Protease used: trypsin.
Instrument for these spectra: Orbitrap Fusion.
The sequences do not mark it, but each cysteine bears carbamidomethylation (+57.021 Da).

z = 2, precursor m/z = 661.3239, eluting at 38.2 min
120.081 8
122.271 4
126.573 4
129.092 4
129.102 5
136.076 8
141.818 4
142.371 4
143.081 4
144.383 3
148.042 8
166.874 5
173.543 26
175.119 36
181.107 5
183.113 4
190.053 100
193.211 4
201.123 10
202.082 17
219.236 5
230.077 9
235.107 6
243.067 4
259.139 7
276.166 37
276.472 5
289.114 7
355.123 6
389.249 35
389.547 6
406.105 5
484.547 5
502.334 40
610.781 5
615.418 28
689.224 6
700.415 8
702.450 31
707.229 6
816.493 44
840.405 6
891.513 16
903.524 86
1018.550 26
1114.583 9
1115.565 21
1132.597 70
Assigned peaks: b1 at 190.053, y8 at 903.524, y10 at 1132.597, y7 at 816.493, y4 at 502.334, y2 at 276.166, y1 at 175.119, y3 at 389.249, y6 at 702.450, y5 at 615.418, y9 at 1018.550, y10-NH3 at 1115.565, SN internal at 202.082, SL internal at 201.123, ND internal at 230.077, y10-H2O at 1114.583, SNS internal at 289.114, y2-NH3 at 259.139, b6-H2O at 689.224, b3-CH4SO at 355.123, b6 at 707.229, SL-H2O internal at 183.113
ID: (ac)-M(ox)NDSNSLLITR
Probability correct: 0.99
Modifications: acetylation on the N-terminus and oxidation on M1
Formula: C53H92N16O21S
Explained intensity: 80%
Bond coverage: 10 of 10
Neutral mass: 1320.633 Da